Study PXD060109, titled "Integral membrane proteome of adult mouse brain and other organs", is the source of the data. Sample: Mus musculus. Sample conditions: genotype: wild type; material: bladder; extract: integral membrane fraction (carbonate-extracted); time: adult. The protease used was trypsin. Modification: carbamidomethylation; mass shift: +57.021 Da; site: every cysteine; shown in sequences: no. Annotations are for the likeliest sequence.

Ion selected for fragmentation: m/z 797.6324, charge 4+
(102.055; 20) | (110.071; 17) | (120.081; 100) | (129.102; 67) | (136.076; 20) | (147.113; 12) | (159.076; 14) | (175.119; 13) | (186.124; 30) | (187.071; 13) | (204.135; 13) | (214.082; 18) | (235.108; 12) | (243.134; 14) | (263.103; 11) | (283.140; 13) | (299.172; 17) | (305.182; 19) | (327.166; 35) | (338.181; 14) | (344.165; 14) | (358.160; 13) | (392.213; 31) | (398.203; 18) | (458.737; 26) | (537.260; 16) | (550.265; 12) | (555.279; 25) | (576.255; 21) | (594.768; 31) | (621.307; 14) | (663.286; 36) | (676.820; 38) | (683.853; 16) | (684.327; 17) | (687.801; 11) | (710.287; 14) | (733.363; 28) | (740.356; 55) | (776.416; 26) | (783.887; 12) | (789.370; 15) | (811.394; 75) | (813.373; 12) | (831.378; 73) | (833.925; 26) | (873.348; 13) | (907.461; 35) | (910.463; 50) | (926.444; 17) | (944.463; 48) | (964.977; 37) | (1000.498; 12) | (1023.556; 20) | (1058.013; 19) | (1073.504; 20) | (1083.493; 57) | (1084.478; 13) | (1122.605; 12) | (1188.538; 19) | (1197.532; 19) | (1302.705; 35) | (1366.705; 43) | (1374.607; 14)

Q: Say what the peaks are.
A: 147.113 (y1 +K), 204.135 (y2 +G), 305.182 (y3 +T), 392.213 (y4 +S), 555.279 (y5 +Y), 740.356 (y7 +GQ), 811.394 (y8 +A), 910.463 (y9 +V), 1023.556 (y10 +L), 1122.605 (y11 +V), 1366.705 (y13 +PM(ox)), 683.853 (y13++), 776.416 (y15++ +GK), 833.925 (y16++ +D), 907.461 (y17++ +F), 964.977 (y18++ +D), 1000.498 (y19++ +A), 1058.013 (y20++ +D), 576.255 (b5), 663.286 (b6 +S), 831.378 (b8 +PA), 944.463 (b9 +L), 1073.504 (b10 +E), 537.260 (b10++), 1188.538 (b11 +D), 594.768 (b11++), 1374.607 (b13 +AD), 687.801 (b13++), 129.102 (y1-H2O), 186.124 (y2-H2O), 1302.705 (y13-CH4SO), 813.373 (b8-H2O), 926.444 (b9-H2O), 159.076 (internal-TG), 187.071 (internal-DA), 235.108 (internal-SF), 243.134 (internal-LE), 263.103 (internal-DF), 344.165 (internal-PM(ox)V), 358.160 (internal-LED), 398.203 (internal-DGKP), 102.055 (Imm-E), 110.071 (Imm-H), 120.081 (Imm-F), 136.076 (Imm-Y)

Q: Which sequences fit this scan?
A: FGSFHSPALEDADFDGKPM(ox)VLVAGQYSTGK
Est. probability: 99%

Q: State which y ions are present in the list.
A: y1, y2, y3, y4, y5, y7, y8, y9, y10, y11, y13, y15, y16, y17, y18, y19 and y20.